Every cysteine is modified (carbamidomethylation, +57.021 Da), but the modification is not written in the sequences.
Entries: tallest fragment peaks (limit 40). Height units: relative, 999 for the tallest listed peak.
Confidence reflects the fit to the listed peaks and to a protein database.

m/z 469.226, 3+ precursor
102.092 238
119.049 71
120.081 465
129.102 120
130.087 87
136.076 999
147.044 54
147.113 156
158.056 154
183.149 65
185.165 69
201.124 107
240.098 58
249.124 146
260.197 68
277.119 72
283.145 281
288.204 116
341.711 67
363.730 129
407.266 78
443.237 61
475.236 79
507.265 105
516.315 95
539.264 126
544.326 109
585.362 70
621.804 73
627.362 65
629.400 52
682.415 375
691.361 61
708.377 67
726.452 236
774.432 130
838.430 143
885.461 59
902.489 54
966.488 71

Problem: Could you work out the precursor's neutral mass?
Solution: Taking the proton mass 1.00728 off the m/z and then multiplying by 3 gives 1404.656 Da.

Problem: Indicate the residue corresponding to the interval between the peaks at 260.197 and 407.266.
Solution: The gap amounts to 147.069; the matching residue is phenylalanine (F) at residue mass 147.068.

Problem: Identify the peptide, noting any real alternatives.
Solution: YFEQFM[Oxidation]HFLK
Reliability: 99%
Close rivals: none close

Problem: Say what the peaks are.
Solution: imm. F = 120.081; y1-H2O = 129.102; y1-NH3 = 130.087; imm. Y = 136.076; y1 = 147.113; internal FE-CO = 249.124; y2 = 260.197; internal FE = 277.119; a2 = 283.145; y3 = 407.266; y7-NH3^2 = 475.236; y8-H2O^2 = 539.264; y4 = 544.326; y9^2 = 621.804; y5-CH4SO = 627.362; y5 = 691.361; y6-CH4SO = 774.432; y6 = 838.430; y7-CH4SO = 902.489; y7 = 966.488

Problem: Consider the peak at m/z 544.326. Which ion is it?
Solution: m/z 544.326 is identified as y4, representing the last 4 residues (HFLK), charge 1+.